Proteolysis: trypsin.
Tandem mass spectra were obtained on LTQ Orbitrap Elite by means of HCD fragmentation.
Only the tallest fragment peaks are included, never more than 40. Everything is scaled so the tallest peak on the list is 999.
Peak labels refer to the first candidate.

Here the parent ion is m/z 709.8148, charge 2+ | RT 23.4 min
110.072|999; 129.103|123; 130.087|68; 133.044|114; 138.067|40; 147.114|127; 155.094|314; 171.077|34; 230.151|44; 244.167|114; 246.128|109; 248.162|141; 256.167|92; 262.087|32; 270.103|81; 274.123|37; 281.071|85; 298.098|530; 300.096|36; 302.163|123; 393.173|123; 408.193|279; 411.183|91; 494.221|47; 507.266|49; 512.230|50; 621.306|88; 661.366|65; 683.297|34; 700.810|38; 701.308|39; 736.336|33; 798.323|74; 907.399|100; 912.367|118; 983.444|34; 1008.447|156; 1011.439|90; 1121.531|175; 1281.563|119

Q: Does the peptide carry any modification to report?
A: Yes: carbamidomethylation on C2 and carbamidomethylation on C10.

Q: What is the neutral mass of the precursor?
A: Applying (m/z − 1.00728) × 2 yields 1417.615 Da.

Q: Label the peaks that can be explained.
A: 147.114 [y1 +K], 248.162 [y2 +T], 408.193 [y3 +C(+57.02)], 507.266 [y4 +V], 621.306 [y5 +N], 736.336 [y6 +D], 907.399 [y8 +GN], 1008.447 [y9 +T], 1121.531 [y10 +L], 1281.563 [y11 +C(+57.02)], 298.098 [b2 +HC(+57.02)], 411.183 [b3 +L], 512.230 [b4 +T], 683.297 [b6 +GN], 798.323 [b7 +D], 912.367 [b8 +N], 1011.439 [b9 +V], 129.103 [y1-H2O], 130.087 [y1-NH3], 230.151 [y2-H2O], 393.173 [b3-H2O], 494.221 [b4-H2O], 270.103 [a2], 983.444 [a9], 700.810 [prec-H2O²⁺], 701.308 [prec-NH3²⁺], 246.128 [int. C(+57.02)L-CO], 262.087 [int. C(+57.02)T], 274.123 [int. C(+57.02)L], 110.072 [imm H], 133.044 [imm C(cam)]

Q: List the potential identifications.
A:
  HC(+57.02)LTGNDNVC(+57.02)TK, 99%

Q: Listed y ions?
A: y1, y2, y3, y4, y5, y6, y8, y9, y10 and y11.

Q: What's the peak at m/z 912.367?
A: It is b8 at m/z 912.367: the first 8 residues (HCLTGNDN), charge 1+.

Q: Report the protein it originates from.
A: Adh5p (ADH5, A0A1D8PS45), residues 100 to 111.

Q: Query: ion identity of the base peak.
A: m/z 110.072 is due to imm H, that is, the immonium ion of histidine.